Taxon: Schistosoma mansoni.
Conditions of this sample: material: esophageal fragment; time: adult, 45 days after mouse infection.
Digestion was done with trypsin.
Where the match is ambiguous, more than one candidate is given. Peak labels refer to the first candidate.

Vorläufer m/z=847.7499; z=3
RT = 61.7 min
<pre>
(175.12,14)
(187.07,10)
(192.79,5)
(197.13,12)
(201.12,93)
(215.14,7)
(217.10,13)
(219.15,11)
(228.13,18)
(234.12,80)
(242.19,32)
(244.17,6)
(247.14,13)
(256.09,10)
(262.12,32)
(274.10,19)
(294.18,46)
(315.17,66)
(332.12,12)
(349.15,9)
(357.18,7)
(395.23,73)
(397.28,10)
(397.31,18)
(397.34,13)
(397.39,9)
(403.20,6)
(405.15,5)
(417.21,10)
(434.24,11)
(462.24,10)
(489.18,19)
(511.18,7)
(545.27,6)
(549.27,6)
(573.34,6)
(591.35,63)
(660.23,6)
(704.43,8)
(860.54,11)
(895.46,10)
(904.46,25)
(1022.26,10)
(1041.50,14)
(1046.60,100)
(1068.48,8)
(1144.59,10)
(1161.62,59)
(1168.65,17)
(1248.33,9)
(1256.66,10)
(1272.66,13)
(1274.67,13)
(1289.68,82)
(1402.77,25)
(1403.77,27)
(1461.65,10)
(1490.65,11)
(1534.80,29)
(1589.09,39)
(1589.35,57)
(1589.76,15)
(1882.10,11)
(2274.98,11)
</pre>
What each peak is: {"294.18": "y2", "395.23": "y3", "591.35": "y5", "704.43": "y6", "860.54": "y7", "1046.60": "y9", "1161.62": "y10", "1289.68": "y11", "1402.77": "y12", "201.12": "b2", "315.17": "b3", "462.24": "b4", "549.27": "b5", "573.34": "y5-H2O", "1272.66": "y11-NH3", "434.24": "a4", "187.07": "GE internal", "197.13": "PV internal", "228.13": "LN internal", "234.12": "NF-CO internal", "256.09": "SGE-H2O internal", "262.12": "NF internal", "274.10": "SGE internal", "349.15": "NFS internal", "357.18": "IQD internal", "405.15": "GSEM internal", "1403.77": "y12 isotope"}
Best hit: SLNFSGEGSEMIQDGERLPVTFK
Est. probability: 99%
PTMs: none; Elemental formula: C110H173N29O38S; Error: +2.4 ppm; Share of listed intensity explained: 63%; Cleavages seen: 13 of 22; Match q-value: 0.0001; Organism: Schistosoma mansoni; Observed mass: 2540.228 Da; Residues whose order the peaks leave open: S1-L2, G6-M11, G15-E16, P19-V20, F22-K23